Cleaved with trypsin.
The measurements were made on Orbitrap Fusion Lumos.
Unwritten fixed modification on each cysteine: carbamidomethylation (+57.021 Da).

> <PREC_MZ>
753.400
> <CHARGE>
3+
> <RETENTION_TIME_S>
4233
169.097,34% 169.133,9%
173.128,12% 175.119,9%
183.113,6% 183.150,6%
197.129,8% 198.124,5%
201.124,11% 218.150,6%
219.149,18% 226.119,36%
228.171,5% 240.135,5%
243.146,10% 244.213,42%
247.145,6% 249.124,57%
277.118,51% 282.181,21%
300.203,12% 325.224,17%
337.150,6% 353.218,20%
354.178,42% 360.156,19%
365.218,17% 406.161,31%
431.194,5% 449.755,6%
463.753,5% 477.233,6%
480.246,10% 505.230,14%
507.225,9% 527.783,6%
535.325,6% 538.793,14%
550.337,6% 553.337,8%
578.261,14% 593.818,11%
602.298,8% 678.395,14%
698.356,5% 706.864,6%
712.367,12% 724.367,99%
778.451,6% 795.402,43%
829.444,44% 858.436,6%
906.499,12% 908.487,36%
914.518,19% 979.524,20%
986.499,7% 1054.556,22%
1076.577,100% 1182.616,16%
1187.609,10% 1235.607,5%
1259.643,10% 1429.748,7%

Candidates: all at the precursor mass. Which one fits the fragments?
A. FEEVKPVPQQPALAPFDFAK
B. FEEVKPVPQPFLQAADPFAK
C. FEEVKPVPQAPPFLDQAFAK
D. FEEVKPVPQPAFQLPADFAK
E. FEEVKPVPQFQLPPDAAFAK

A, FEEVKPVPQQPALAPFDFAK. Ion matches (b and y): 19 for A, 11 for B, 11 for C, 12 for D and 11 for E.

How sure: 99%
Interpreted peaks:
  1076.577 y(10)
  724.367 y(6)
  249.124 a(2)
  277.118 b(2)
  829.444 b(7)
  795.402 y(7)
  354.178 y(6)-NH3++
  226.119 int. PQ
  908.487 y(8)
  169.097 int. PA
  406.161 b(3)
  1054.556 b(9)
  282.181 int. PAL
  979.524 y(9)
  353.218 int. PALA
  360.156 int. PFD
  325.224 int. VKP
  365.218 y(3)
  1182.616 b(10)
  505.230 b(4)
  578.261 int. PFDFA
  538.793 y(10)++
  712.367 b(6)-H2O
  201.124 y(2)-NH3
  593.818 y(11)-H2O++
  1187.609 y(11)-NH3
  480.246 y(4)
  507.225 int. PFDF
  169.133 int. PV-CO
  197.129 int. PV
  1429.748 y(13)
  218.150 y(2)
  527.783 b(9)++
  183.113 y(3)++
  706.864 y(13)-NH3++
  477.233 a(4)
  198.124 int. PQ-CO
  463.753 b(8)++
  431.194 int. APFD
  228.171 int. VK